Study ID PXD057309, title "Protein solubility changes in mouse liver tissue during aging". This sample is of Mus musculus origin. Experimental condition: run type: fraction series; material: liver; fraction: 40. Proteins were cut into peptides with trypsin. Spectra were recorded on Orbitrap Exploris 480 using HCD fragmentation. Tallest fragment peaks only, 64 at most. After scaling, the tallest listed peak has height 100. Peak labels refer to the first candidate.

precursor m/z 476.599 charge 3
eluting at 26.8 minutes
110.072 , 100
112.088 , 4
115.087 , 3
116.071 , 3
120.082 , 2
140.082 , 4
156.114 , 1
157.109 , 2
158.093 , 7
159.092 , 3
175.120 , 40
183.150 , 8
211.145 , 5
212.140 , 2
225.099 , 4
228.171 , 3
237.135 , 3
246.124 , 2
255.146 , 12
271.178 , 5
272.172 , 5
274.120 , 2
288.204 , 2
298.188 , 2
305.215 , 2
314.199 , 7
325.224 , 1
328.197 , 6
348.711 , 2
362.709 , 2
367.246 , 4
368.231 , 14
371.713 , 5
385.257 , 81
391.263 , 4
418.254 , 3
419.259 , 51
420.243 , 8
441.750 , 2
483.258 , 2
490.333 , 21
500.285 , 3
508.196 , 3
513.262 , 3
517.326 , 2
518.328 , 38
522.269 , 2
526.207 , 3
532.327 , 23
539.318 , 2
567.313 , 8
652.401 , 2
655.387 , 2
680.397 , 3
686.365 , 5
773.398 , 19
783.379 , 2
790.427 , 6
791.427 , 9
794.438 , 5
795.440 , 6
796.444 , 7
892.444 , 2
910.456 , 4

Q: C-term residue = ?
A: Arginine [R].

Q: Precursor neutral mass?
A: 1426.775 Da, i.e. (m/z − 1.00728) × 3.

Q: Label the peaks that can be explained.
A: 175.120 is y1, 288.204 is y2, 385.257 is y3, 500.285 is y4, 686.365 is y5, 773.398 is y6, 910.456 is y7, 419.259 is b1, 518.328 is b2, 655.387 is b3, 328.197 is b3++, 371.713 is b4++, 522.269 is b6++, 157.109 is y1-H2O, 158.093 is y1-NH3, 271.178 is y2-NH3, 367.246 is y3-H2O, 368.231 is y3-NH3, 483.258 is y4-NH3, 892.444 is y7-H2O, 362.709 is b4-H2O++, 513.262 is b6-H2O++, 391.263 is a1, 490.333 is a2, 183.150 is internal PL-CO, 211.145 is internal PL, 225.099 is internal HS, 237.135 is internal VH, 246.124 is internal SW-CO, 274.120 is internal SW, 526.207 is internal HSWD, 110.072 is immonium H, 112.088 is immonium R-NH3, 159.092 is immonium W, 305.215 is intact tag

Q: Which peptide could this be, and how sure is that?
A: {"[+304.2071]-NVHSWDPLR": "99%"}

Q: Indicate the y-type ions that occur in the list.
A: y1, y2, y3, y4, y5, y6 and y7.

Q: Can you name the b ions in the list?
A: b1, b2, b3, b4 and b6.

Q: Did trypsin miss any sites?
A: The peptide contains none.

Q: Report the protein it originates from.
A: NLR family member X1 (Nlrx1, Q3TL44), residues 920 to 928.